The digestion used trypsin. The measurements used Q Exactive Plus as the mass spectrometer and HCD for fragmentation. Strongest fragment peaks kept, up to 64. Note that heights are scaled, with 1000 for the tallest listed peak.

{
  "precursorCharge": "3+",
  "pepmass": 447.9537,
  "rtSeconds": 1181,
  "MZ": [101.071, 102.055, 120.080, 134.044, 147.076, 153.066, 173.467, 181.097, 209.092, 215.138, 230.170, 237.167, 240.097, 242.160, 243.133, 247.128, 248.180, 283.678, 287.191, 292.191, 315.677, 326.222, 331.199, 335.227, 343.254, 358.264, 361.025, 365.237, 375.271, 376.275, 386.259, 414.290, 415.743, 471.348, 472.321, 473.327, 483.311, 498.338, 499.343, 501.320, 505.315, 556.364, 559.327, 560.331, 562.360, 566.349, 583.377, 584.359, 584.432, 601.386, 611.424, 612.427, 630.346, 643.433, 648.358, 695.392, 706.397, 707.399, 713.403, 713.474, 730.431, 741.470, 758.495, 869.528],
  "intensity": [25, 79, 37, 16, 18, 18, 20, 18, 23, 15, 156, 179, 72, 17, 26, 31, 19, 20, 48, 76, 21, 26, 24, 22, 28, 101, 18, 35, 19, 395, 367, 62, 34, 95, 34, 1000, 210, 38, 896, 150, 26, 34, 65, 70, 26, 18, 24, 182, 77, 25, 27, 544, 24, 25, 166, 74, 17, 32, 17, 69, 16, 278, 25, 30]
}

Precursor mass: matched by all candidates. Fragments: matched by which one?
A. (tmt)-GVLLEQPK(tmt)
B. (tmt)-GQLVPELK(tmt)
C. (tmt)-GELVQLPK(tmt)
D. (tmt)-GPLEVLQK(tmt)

The answer is (tmt)-GVLLEQPK(tmt), option A.

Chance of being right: 99%
Ions assigned: y1 = 376.275, y2 = 473.327, y2^2 = 237.167, y3 = 601.386, y4 = 730.431, b1 = 287.191, b2 = 386.259, b3 = 499.343, b4 = 612.427, b5 = 741.470, b6 = 869.528, y3-H2O = 583.377, y3-NH3 = 584.359, y4-NH3 = 713.403, a2 = 358.264, a3 = 471.348, a4 = 584.432, a5 = 713.474, internal LE-CO = 215.138, internal LE = 243.133, Q immonium = 101.071, E immonium = 102.055, whole tag = 230.170